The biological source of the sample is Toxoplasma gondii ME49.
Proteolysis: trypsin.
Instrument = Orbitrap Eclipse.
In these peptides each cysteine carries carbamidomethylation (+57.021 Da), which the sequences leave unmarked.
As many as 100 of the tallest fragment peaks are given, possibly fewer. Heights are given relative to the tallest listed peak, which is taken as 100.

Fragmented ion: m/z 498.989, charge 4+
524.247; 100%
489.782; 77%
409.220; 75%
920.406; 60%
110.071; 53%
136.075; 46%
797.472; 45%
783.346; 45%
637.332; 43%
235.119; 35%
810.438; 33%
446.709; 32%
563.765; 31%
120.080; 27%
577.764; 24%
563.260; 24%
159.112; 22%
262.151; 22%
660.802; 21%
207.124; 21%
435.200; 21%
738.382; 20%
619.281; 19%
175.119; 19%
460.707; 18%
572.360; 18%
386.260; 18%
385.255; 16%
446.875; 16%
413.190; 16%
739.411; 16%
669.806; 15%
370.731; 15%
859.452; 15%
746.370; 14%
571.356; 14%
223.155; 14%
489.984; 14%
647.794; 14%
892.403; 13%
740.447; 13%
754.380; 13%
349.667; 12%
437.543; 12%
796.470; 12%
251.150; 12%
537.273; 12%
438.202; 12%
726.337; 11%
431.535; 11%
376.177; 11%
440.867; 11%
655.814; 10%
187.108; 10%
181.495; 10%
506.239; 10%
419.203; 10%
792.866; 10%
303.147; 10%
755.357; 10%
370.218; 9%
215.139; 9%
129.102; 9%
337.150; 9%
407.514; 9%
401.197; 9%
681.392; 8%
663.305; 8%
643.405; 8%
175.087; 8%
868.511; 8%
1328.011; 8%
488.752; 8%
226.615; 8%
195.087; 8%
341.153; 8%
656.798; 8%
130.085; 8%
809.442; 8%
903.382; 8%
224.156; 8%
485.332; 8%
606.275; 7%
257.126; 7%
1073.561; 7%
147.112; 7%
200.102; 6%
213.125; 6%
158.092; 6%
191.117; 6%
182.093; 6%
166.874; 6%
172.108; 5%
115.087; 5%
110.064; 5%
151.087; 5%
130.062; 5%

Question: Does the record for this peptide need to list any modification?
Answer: No, none.

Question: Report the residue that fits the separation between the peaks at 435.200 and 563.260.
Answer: Delta = 128.060; match: glutamine (Q) (residue mass 128.059).

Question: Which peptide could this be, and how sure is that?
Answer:
1. YRDQYGHPHTTLDFSR (prob. 0.99)

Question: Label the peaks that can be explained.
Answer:
110.071 imm. H
120.080 imm. F
136.075 imm. Y
158.092 y1-NH3+
175.119 y1+
195.087 internal GH
207.124 internal HP-CO
215.139 internal TL
235.119 internal HP
262.151 y2+
303.147 b2-NH3+
409.220 y3+
435.200 b3+
460.707 b7++
488.752 y8++
506.239 y4-H2O+
524.247 y4+
537.273 y9++
563.260 b4+
577.764 b9++
619.281 b10-H2O++
637.332 y5+
669.806 b11-H2O++
738.382 y6+
783.346 b6+
792.866 b13++
903.382 b7-NH3+
920.406 b7+

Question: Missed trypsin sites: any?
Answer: n = 1; after R2.

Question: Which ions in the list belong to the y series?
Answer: y1, y2, y3, y4, y5, y6, y8 and y9.